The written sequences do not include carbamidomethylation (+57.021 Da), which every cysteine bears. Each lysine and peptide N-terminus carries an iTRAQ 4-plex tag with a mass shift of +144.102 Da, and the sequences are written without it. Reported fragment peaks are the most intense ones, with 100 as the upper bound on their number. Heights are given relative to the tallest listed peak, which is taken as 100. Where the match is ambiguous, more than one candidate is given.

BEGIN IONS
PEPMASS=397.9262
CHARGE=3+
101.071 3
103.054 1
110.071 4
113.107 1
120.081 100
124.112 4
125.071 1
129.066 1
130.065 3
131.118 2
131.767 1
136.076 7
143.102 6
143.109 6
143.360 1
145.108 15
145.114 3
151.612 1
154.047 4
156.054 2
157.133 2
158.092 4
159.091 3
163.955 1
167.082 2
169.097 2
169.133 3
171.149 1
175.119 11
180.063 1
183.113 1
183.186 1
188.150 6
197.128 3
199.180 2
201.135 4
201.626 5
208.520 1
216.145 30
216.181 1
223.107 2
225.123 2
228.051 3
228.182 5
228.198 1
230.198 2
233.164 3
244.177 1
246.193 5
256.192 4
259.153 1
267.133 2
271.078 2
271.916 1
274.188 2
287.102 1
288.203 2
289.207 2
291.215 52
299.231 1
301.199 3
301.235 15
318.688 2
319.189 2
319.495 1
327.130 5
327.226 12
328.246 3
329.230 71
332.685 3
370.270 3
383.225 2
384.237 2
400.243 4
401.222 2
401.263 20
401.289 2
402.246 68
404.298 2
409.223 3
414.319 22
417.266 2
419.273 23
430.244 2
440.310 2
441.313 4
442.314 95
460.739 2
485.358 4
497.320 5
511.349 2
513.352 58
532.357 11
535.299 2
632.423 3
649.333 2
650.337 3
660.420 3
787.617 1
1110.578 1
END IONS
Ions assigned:
101.07	immonium Q
120.08	immonium F
145.11	intact tag
188.15	a1
201.63	y2-NH3++
216.15	b1
274.19	y1-NH3
291.22	y1
301.24	a2
329.23	b2
401.26	y2-H2O
402.25	y2-NH3
414.32	a3
419.27	y2
442.31	b3
485.36	a4
513.35	b4
532.36	y3
632.42	a5
660.42	b5
Leading candidate: AILAFLQK - very strong, 99%
Elemental formula: C52[13C]6H98N12[15N]2O12 | Calculated mass: 1190.7631 Da | Precursor mass error: -5.3 ppm | Share of listed intensity explained: 74% | Bonds covered: 7 of 7 | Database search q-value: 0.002

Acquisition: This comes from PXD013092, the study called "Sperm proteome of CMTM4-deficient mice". The sample material stems from Mus musculus. Experimental condition: material: sperm; itraq mix: Cmtm4 knockout and wild type. Proteins were digested with trypsin. Acquired on Q Exactive.